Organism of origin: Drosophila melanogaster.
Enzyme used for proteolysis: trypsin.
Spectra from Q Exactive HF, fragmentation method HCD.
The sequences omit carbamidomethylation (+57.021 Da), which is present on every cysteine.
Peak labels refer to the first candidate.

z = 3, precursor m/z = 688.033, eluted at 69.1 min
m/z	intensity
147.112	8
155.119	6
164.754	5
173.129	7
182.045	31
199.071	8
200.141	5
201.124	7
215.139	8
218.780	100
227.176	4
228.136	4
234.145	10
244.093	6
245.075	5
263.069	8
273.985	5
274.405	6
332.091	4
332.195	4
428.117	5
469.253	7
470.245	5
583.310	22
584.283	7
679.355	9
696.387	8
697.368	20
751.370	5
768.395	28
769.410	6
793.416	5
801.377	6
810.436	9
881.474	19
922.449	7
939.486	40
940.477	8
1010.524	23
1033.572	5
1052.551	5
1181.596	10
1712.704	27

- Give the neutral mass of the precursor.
  2061.077 Da = 3 × (m/z − 1.00728).

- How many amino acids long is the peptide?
  Residues: 18.

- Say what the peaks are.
  y1 +K 147.112 | y3 +AN 332.195 | y4 +H 469.253 | y5 +D 584.283 | y6 +L 697.368 | y7 +A 768.395 | y8 +I 881.474 | y9 +E 1010.524 | b1 +[Delta:H(2)C(2)]-K 155.119 | b5 583.310 | b6 +I 696.387 | b7 +N 810.436 | b8 +E 939.486 | b8(2+) 470.245 | b9 +L 1052.551 | b10 +E 1181.596 | y7-17 751.370 | b6-17 679.355 | b7-17 793.416 | b8-17 922.449 | int(IN-28) 200.141 | int(IN) 228.136 | int(NE) 244.093

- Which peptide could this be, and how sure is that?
  [Delta:H(2)C(2)]-KLEADINELEIALDHANK (prob. 0.90)

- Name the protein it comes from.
  Myosin heavy chain, muscle (Mhc, P05661), residues 1616 to 1633; number of other genes with the same peptide: 1.